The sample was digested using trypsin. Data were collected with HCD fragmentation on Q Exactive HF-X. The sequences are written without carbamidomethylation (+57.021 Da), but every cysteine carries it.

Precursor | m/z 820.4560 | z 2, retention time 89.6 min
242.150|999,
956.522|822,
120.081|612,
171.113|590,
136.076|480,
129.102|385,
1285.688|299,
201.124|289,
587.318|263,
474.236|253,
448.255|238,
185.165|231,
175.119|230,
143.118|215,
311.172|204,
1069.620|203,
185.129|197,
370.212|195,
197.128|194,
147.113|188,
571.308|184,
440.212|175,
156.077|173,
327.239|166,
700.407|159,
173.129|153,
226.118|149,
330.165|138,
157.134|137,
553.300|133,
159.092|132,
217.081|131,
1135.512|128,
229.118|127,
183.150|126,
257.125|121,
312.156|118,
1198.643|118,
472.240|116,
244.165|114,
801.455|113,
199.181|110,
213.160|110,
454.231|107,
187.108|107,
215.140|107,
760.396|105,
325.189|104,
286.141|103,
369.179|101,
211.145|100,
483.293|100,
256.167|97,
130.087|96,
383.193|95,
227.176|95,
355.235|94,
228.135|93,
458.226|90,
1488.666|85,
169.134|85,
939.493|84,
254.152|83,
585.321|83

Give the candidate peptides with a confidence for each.
VAALSELPVNYILTH
Confidence: very strong

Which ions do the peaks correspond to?
- 136.076: immonium Y
- 143.118: a2
- 156.077: y1
- 157.134: internal AL-CO
- 169.134: internal PV-CO
- 171.113: b2
- 173.129: internal LS-CO
- 183.150: internal LP-CO
- 185.129: internal AL
- 197.128: internal PV
- 199.181: internal IL-CO
- 201.124: internal LS
- 211.145: internal LP
- 215.140: internal LT
- 217.081: internal SE
- 227.176: internal IL
- 242.150: b3
- 256.167: internal AAL
- 257.125: y2
- 311.172: internal PVN
- 312.156: internal LSE-H2O
- 327.239: a4
- 330.165: internal LSE
- 355.235: b4
- 370.212: y3
- 474.236: internal PVNY
- 483.293: y4
- 553.300: b6-H2O
- 571.308: b6
- 587.318: internal PVNYI
- 700.407: internal PVNYIL
- 760.396: y6
- 939.493: y8-NH3
- 956.522: y8
- 1198.643: y10
- 1285.688: y11

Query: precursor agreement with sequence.
Theory gives m/z 820.4563; the error is then -0.4 ppm.

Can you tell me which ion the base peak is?
At m/z 242.150 the ion is b3, which denotes the first 3 residues (VAA), charge 1+.